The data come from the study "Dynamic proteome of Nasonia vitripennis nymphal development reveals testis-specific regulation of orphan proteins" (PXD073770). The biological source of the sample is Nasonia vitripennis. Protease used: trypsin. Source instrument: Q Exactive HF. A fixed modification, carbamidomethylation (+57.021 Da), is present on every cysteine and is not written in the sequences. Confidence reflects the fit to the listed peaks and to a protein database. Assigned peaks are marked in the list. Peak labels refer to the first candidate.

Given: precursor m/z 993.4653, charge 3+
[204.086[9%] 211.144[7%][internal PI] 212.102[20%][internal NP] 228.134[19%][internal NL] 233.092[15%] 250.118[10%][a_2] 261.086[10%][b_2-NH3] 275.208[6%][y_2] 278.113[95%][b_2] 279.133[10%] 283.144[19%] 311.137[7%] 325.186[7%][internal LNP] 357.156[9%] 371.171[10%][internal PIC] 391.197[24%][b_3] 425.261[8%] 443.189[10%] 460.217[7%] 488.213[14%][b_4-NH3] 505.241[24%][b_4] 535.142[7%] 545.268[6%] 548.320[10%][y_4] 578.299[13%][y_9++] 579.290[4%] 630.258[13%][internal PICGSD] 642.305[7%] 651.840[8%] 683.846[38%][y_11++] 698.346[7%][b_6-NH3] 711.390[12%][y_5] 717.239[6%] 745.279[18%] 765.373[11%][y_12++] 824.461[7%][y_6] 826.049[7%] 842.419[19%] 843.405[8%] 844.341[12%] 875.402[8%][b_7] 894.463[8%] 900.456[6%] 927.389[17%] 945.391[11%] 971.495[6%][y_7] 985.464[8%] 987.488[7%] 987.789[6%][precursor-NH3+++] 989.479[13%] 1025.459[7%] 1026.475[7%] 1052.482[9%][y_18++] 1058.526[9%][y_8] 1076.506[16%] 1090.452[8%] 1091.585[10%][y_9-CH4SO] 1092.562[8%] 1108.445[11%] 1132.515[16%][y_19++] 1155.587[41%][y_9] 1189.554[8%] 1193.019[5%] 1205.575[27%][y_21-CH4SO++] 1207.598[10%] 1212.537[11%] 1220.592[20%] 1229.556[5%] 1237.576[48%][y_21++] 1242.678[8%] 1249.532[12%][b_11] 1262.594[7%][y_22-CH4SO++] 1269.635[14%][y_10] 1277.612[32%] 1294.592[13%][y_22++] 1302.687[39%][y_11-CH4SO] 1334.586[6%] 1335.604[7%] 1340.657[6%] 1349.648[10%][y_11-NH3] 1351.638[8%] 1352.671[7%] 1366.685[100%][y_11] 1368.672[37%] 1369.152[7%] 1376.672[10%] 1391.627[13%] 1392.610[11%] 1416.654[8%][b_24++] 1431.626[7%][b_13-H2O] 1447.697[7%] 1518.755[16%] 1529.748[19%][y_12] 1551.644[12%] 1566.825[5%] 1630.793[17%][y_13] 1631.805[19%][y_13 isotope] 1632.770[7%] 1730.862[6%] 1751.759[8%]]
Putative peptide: YNLNPICGSDDVTYPNPSM[+15.9949]LYCIKK
Estimated confidence: 0.99
Modified residues: oxidation on M19
Formula: C130H200N32O42S3
Explained intensity: 57%
Bond coverage: 18 of 24